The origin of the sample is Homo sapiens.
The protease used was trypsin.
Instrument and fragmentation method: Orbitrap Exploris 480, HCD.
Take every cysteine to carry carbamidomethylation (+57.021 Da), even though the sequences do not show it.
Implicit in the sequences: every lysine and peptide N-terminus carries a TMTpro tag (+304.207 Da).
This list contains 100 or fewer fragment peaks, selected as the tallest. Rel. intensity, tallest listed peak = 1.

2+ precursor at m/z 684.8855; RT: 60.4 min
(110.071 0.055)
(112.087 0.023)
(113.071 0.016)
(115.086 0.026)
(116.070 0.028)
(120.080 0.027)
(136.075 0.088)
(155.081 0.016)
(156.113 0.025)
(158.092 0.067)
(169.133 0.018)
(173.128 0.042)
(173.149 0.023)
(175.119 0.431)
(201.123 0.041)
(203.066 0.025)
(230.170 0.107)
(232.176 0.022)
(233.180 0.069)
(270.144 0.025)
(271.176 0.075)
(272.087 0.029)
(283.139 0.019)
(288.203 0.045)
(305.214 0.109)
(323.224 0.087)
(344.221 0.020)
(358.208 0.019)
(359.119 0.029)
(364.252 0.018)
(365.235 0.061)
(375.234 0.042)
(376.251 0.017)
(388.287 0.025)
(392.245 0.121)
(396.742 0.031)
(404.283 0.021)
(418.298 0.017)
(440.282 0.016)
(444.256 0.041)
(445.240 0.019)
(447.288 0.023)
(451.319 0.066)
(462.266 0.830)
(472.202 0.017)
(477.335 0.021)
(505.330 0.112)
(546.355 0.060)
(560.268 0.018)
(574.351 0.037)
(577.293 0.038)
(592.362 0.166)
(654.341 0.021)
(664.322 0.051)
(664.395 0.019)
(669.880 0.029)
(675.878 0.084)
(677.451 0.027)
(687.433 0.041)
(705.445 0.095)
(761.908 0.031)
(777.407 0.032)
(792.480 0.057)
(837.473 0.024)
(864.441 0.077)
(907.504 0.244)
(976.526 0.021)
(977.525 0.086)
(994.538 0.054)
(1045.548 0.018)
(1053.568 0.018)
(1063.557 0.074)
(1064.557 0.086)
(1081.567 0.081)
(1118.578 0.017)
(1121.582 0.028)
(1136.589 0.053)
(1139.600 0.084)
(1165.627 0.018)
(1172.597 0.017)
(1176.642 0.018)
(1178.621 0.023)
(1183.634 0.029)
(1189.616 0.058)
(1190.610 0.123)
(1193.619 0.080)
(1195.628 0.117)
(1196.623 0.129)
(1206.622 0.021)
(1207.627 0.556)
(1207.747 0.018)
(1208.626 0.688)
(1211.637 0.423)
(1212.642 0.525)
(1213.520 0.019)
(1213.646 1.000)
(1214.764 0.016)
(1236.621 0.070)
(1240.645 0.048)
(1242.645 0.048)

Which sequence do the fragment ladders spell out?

Taking the precursor at m/z 684.8855 with its charge of 2+, we get a neutral mass of 1367.756 Da.

Series: y; read from: C-terminus; start: water plus a proton (19.018):
y1 175.119: +156.101 = R
y2 288.203: +113.084 = L/I
y3 375.234: +87.031 = S
y4 462.266: +87.032 = S
y5 577.293: +115.027 = D
y6 664.322: +87.029 = S
y7 777.407: +113.085 = L/I
y8 864.441: +87.034 = S
y9 977.525: +113.084 = L/I
End of the y ladder to MH+: 391.24 = S with the terminal +304.21

b series | from N-terminus | start H+ (1.007):
b1 392.245: +391.238 = S with the terminal +304.21
b2 505.330: +113.085 = L/I
b3 592.362: +87.032 = S
b4 705.445: +113.083 = L/I
b5 792.480: +87.035 = S
b6 907.504: +115.024 = D
b7 994.538: +87.034 = S
b8 1081.567: +87.029 = S
Last b -> MH+ - H2O (whole peptide): 269.19 = a gap (could be L/I + R, in either order)

Record: peptide SLSISDSSIR, matched; mass 1367.758 Da, calculated. The steps do not tell L from I, so the letters chosen there are not shown by the ladders.

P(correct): 0.99
Ion assignments: 112.087 immonium R-NH3; 158.092 y1-NH3; 175.119 y1; 271.176 y2-NH3; 288.203 y2; 305.214 cleaved tag; 358.208 y3-NH3; 364.252 a1; 375.234 y3; 392.245 b1; 444.256 y4-H2O; 445.240 y4-NH3; 462.266 y4; 477.335 a2; 505.330 b2; 560.268 y5-NH3; 574.351 b3-H2O; 577.293 y5; 592.362 b3; 664.322 y6; 675.878 parent-H2O 2+; 677.451 a4; 687.433 b4-H2O; 705.445 b4; 777.407 y7; 792.480 b5; 864.441 y8; 907.504 b6; 976.526 b7-H2O; 977.525 y9; 994.538 b7; 1053.568 a8; 1063.557 b8-H2O; 1064.557 b8-H2O iso1; 1081.567 b8; 1176.642 b9-H2O